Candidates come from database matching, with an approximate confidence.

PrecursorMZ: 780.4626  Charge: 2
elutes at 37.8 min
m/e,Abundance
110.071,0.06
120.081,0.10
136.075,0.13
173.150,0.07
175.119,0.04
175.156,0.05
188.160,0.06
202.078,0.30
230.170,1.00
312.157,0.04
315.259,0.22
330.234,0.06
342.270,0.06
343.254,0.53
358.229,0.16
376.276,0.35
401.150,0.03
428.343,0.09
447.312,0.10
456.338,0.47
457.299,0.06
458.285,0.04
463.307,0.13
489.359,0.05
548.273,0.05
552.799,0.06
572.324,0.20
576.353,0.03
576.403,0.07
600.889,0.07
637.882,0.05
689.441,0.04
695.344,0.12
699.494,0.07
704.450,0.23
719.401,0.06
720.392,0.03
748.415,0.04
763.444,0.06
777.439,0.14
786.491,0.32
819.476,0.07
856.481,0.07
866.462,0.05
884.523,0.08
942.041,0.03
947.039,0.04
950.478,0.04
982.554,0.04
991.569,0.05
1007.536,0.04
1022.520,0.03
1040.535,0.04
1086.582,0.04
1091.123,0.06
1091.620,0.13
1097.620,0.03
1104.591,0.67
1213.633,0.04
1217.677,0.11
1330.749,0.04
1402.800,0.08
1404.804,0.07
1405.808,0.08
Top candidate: (+229.16)-IIPGMDGALSK(+229.16) [99%]
Modified residues: a TMT 6/10/11-plex tag on the N-terminus and a TMT 6/10/11-plex tag on K11
Calculated mass: 1558.9158 Da
Error: -3.3 ppm
Matched intensity: 53%
Cleavages seen: 7 of 10
Peak labels: whole tag = 230.17, a1 = 315.26, b1 = 343.25, y1 = 376.28, internal-PGMD = 401.15, a2 = 428.34, b2 = 456.34, y2 = 463.31, y9++ = 552.80, y5 = 704.45, y6 = 819.48, b6 = 856.48, y8 = 1007.54, y9-H2O = 1086.58, b9 = 1097.62, y9 = 1104.59, y10 = 1217.68

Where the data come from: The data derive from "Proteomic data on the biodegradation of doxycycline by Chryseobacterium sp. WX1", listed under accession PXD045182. In terms of species, the sample is from Chryseobacterium sp. P567. The sample: strain: WX1; material: cells; time: 24 h; medium: doxycycline degradation medium. Digestion enzyme: trypsin. Tandem mass spectra were obtained on Orbitrap Exploris 480 by means of HCD fragmentation.